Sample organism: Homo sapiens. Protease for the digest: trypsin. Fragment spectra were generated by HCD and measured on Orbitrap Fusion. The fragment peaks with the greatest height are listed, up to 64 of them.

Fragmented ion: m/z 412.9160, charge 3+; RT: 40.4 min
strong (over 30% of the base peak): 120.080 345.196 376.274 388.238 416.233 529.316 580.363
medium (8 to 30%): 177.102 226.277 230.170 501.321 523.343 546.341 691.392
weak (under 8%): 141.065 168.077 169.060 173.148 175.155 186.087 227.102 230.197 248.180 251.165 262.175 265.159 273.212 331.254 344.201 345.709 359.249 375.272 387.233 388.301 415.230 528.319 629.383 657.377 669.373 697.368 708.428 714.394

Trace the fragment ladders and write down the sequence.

The neutral mass of the precursor (m/z 412.9160, 3+) is 1235.726 Da.

y ions, from the C-terminus, starting at water plus a proton (19.018):
y1 376.274: +357.256 = K(+229.16)
y2 523.343: +147.069 = F
y3 580.363: +57.020 = G
y4 708.428: +128.065 = Q
What is left from the last y ion to MH+: 528.31 = a gap, left open

b-ion series, N-terminus onward, starting at 1.007 (a proton):
b1 345.196: +344.189 = D with the terminal +229.16
b2 416.233: +71.037 = A
b3 529.316: +113.083 = L/I
b4 657.377: +128.061 = Q
b5 714.394: +57.017 = G
(MH+ - H2O) less the final b ion: 504.33 = a gap, perhaps F + K(+229.16)

Assigned peptide (tmt)-DALQGFK(tmt), theoretical mass 1235.728 Da. These steps cannot tell L from I.

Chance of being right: 99%
What each peak is: b2 (416.233), y1 (376.274), imm. F (120.080), b3 (529.316), y3 (580.363), b1 (345.196), a2 (388.238), intact tag (230.170), y2 (523.343), a3 (501.321), y4-NH3 (691.392), b5 (714.394), b4 (657.377), b5-NH3 (697.368), y2^2 (262.175), a4 (629.383), y4 (708.428), internal-QG (186.087), y1-NH3 (359.249)